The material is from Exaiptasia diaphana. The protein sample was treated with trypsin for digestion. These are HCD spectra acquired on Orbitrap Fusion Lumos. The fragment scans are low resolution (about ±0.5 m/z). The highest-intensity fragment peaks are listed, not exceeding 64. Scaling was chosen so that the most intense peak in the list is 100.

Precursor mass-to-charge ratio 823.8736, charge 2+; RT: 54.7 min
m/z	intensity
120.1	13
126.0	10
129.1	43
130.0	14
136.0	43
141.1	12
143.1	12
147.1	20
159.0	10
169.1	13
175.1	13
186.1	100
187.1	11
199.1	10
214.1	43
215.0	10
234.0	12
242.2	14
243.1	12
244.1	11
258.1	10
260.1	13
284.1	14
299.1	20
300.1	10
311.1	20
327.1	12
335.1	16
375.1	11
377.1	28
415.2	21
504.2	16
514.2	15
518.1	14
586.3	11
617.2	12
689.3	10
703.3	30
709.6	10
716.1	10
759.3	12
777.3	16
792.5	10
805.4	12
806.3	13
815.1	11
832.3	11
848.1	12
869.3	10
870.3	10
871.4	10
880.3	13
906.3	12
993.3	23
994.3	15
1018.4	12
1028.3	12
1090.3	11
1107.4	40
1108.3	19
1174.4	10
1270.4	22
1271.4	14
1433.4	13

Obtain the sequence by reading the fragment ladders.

The uncharged mass of the precursor at m/z 823.8736 (2+) is 1645.733 Da.

We read the y series from the C-terminus, starting from water plus a proton (19.018):
y1 147.1: +128.1 = K/Q
y2 260.1: +113.0 = L/I
y3 375.1: +115.0 = D
y4 504.2: +129.1 = E
y5 617.2: +113.0 = L/I
y6 777.3: +160.1 = C(+57.02)
y7 906.3: +129.0 = E
y8 993.3: +87.0 = S
y9 1107.4: +114.1 = N
y10 1270.4: +163.0 = Y
y11 1433.4: +163.0 = Y
Spacing between the final y ion and MH+: 213.3 = a gap that fits G + R, or N + V (order open)

Series: b; read from: N-terminus; start: a proton (1.007):
b2 214.1: +213.1 = a gap that fits G + R, or N + V (order open)
b3 377.1: +163.0 = Y
b? 870.3: +493.2 = a gap, left open

Putting the steps together: <gap 213.1>YYNSEC(cam)LEDL(K/Q). This is not a full sequence. L is written for L/I.

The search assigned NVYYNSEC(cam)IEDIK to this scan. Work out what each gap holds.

NV weighs 213.111, for the gap of 213.1.
The peptide's calculated mass is 1645.729 Da.

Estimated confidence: almost certain, 99%
Annotated peaks: y1 at 147.1, y2 at 260.1, y3 at 375.1, y4 at 504.2, y5 at 617.2, y6 at 777.3, y7 at 906.3, y8 at 993.3, y9 at 1107.4, y10 at 1270.4, y11 at 1433.4, b2 at 214.1, b3 at 377.1, b7 at 870.3, y1-H2O at 129.1, y2-H2O at 242.2, y6-H2O at 759.3, a2 at 186.1, precursor-H2O^2+ at 815.1, imm(Y) at 136.0, y8 isotope at 994.3, y9 isotope at 1108.3, y10 isotope at 1271.4